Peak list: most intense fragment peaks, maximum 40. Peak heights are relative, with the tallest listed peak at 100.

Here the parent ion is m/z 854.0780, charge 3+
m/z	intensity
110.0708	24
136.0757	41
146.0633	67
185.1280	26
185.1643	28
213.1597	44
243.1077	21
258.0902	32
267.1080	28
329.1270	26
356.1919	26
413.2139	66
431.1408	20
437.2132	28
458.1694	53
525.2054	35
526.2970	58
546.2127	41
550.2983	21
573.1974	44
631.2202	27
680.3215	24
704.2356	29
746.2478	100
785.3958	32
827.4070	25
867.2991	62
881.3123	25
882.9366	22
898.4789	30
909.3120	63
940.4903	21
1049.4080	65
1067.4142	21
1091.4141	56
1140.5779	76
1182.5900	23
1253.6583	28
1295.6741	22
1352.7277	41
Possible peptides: {"(ac)-MPC(cam)AEDYLSVVLNQLC(cam)VLHEK": "secure, 99%"}
Formula: C111H178N28O35S3; Monoisotopic mass: 2559.2172 Da; Matched intensity: 69%; Organism: Homo sapiens; Residues whose order the peaks leave open: M1-C3, A4-E5, L8-V10, N13-Q14, C16-V17, H19-K21
Ions assigned: 413.21 [y3 +HEK] | 526.30 [y4 +L] | 785.40 [y6 +C(cam)V] | 898.48 [y7 +L] | 1140.58 [y9 +NQ] | 1253.66 [y10 +L] | 1352.73 [y11 +V] | 431.14 [b3 +(ac)-MPC(cam)] | 631.22 [b5 +AE] | 746.25 [b6 +D] | 909.31 [b7 +Y] | 1091.41 [b9-H2O] | 146.06 [a1] | 881.31 [a7] | 185.16 [int VL-CO] | 213.16 [int VL] | 243.11 [int NQ] | 258.09 [int PC(cam)] | 267.11 [int HE] | 329.13 [int PC(cam)A] | 356.19 [int LNQ] | 458.17 [int PC(cam)AE] | 573.20 [int PC(cam)AED] | 110.07 [H immonium] | 136.08 [Y immonium]

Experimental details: Taxon: Homo sapiens. Recorded for this sample: clinical group: histologically normal; time: adult; material: testis; extract: SDS-PAGE gel protein fractionation; method: gel fractionation, LTQ Orbitrap Elite; fraction: 11. The proteins were cleaved with trypsin. The fragments were produced by HCD.